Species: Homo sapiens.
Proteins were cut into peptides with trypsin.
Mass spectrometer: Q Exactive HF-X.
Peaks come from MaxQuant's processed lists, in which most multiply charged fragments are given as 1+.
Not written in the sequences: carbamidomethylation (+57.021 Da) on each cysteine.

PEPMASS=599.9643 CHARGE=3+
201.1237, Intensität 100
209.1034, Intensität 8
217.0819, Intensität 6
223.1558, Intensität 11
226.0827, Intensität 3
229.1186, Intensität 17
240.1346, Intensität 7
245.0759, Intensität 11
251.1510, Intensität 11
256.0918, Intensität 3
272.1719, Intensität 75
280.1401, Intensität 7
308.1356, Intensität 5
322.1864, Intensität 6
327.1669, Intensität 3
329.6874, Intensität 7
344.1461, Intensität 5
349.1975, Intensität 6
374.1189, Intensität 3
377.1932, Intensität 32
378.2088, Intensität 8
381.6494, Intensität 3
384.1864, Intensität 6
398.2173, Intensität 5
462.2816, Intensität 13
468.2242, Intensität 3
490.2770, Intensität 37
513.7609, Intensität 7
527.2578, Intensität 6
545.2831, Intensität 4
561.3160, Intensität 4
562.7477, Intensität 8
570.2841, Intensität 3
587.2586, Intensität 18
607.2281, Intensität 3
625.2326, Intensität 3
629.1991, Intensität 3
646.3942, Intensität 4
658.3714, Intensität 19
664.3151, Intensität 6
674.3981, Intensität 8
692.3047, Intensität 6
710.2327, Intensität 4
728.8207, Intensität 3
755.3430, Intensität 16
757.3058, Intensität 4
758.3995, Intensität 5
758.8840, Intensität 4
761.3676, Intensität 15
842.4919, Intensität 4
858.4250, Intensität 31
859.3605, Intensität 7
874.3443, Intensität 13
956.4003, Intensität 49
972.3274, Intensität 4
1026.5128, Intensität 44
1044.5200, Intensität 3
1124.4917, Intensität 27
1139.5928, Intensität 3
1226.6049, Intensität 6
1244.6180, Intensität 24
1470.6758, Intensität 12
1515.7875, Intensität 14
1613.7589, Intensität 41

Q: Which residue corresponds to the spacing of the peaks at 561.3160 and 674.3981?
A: The peaks are 113.0821 apart, matching leucine or isoleucine (L/I) with residue mass 113.0841.

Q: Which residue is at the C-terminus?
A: That is arginine (R).

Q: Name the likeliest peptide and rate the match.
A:
* ALPAAHIPAPPHEGS[+79.9663]PR | secure, 99%

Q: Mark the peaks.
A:
209.1034	int(AH)
223.1558	int(HI-CO)
240.1346	int(PAA)
251.1510	int(HI)
272.1719	y2
280.1401	int(AAH)
322.1864	int(AHI)
377.1932	int(PAAH)
381.6494	y6(2+)
398.2173	y4-H3PO4
490.2770	int(PAAHI)
513.7609	y10-H3PO4(2+)
527.2578	y5-H3PO4
561.3160	b6
562.7477	y10(2+)
607.2281	y5-H2O
625.2326	y5
664.3151	y6-H3PO4
674.3981	b7
758.3995	y15-H3PO4(2+)
761.3676	y7-H3PO4
842.4919	b9
858.4250	y8-H3PO4
956.4003	y8
1026.5128	y10-H3PO4
1124.4917	y10
1139.5928	y11-H3PO4
1515.7875	y15-H3PO4
1613.7589	y15

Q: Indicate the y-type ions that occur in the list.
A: y2, y5, y6, y8, y10 and y15.